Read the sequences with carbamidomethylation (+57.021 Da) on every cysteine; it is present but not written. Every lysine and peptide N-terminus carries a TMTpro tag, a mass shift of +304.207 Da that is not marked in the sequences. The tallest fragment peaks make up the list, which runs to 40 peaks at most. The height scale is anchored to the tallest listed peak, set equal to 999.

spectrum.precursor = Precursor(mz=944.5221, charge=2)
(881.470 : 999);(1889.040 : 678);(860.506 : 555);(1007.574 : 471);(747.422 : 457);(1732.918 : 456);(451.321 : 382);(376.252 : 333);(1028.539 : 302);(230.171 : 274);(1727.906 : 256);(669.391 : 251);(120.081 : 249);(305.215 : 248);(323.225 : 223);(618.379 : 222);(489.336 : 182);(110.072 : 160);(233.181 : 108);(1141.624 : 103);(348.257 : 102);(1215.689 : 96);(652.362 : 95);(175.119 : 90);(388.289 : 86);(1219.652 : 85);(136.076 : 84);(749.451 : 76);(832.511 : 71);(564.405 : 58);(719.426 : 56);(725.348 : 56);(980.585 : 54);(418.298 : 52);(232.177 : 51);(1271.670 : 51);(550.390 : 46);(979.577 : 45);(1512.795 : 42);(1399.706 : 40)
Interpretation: ALEELFPDW[Dioxidation]K
Certainty: 0.90
PTMs: dioxidation on W9 | Molecular formula: C76[13C]14H136N14[15N]4O25 | Precursor error: +1.1 ppm | Explained intensity: 65% | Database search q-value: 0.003 | Species: Python bivittatus | Measured neutral mass: 1887.030 Da
Explained peaks:
(881.470 : 999) y_4+;(1889.040 : 678) none;(860.506 : 555) b_5+;(1007.574 : 471) b_6+;(747.422 : 457) b_4+;(1732.918 : 456) none;(451.321 : 382) y_1+;(376.252 : 333) b_1+;(1028.539 : 302) y_5+;(230.171 : 274) none;(1727.906 : 256) none;(669.391 : 251) y_2+;(120.081 : 249) Imm-F;(305.215 : 248) whole tag;(323.225 : 223) none;(618.379 : 222) b_3+;(489.336 : 182) b_2+;(110.072 : 160) none;(233.181 : 108) none;(1141.624 : 103) y_6+;(348.257 : 102) a_1+;(1215.689 : 96) none;(652.362 : 95) y_2-NH3+;(175.119 : 90) none;(388.289 : 86) none;(1219.652 : 85) b_8+;(136.076 : 84) none;(749.451 : 76) none;(832.511 : 71) a_5+;(564.405 : 58) none;(719.426 : 56) a_4+;(725.348 : 56) none;(980.585 : 54) a_6+ M+1;(418.298 : 52) none;(232.177 : 51) none;(1271.670 : 51) none;(550.390 : 46) none;(979.577 : 45) a_6+;(1512.795 : 42) y_9+;(1399.706 : 40) y_8+

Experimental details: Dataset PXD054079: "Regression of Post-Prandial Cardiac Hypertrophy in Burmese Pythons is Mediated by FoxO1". Sample origin: Python bivittatus. The sample: material: heart ventricle tissue; mixed: pooled feeding timepoints (TMT multiplex). Enzyme used for proteolysis: trypsin. These spectra were measured on Q Exactive HF-X. Where isotope peaks gave a fragment's charge, it was converted to its singly charged m/z.